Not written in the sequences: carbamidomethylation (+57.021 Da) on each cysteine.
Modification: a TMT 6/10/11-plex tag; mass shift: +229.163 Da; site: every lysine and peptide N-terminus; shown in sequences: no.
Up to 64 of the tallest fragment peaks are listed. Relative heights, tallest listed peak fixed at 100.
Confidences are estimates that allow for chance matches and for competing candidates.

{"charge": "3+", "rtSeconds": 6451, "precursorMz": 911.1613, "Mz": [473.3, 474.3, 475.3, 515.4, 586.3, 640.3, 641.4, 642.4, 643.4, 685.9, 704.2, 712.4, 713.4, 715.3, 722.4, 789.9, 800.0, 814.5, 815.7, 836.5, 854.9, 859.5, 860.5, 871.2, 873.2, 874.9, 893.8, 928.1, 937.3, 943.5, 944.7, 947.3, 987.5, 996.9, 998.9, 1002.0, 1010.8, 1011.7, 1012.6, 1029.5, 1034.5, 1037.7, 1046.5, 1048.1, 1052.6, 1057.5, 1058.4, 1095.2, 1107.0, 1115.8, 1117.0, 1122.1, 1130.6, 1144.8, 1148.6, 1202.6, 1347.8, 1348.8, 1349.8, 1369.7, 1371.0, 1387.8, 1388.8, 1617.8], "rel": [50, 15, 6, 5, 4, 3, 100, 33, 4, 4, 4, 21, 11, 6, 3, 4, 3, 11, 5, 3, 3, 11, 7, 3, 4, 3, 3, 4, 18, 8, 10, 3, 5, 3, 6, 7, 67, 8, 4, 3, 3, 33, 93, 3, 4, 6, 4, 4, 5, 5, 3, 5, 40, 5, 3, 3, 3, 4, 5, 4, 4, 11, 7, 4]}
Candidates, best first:
  TLAAEVENSGSVTQQQFAPAPK [99%]
PTMs: only the fixed ones; Molecular formula: C114[13C]8H197N29[15N]2O39; Matched intensity: 69%; Backbone bonds with an ion: 13 of 21; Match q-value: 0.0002; Organism: Paratrimastix pyriformis; Residues the ladder does not order: T1-A3, S9-S11, T13-Q15, P19-A20, P21-K22
Fragment assignments:
mz,ion
473.3,y2
474.3,y2 isotope
515.4,b3
586.3,b4
641.4,y4
642.4,y4 isotope
712.4,y5
713.4,y5 isotope
715.3,b5
722.4,y11++
800.0,b14-H2O++
814.5,b6
815.7,b6 isotope
859.5,y6
860.5,y6 isotope
937.3,b16++
943.5,b7
987.5,y7
1010.8,b17++
1029.5,a8
1046.5,b18++
1057.5,b8
1058.4,b8 isotope
1387.8,b12
1388.8,b12 isotope

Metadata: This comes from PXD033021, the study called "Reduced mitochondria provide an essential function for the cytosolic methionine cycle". Taxonomy: Paratrimastix pyriformis. Recorded for this sample: material: cells; tmt channels: differential centrifugation subcellular fractions (LOPIT). Protein cleavage by trypsin. MS2 spectra: CID, acquired on Orbitrap Fusion. Low-resolution MS/MS; allow 0.5 m/z on fragment masses.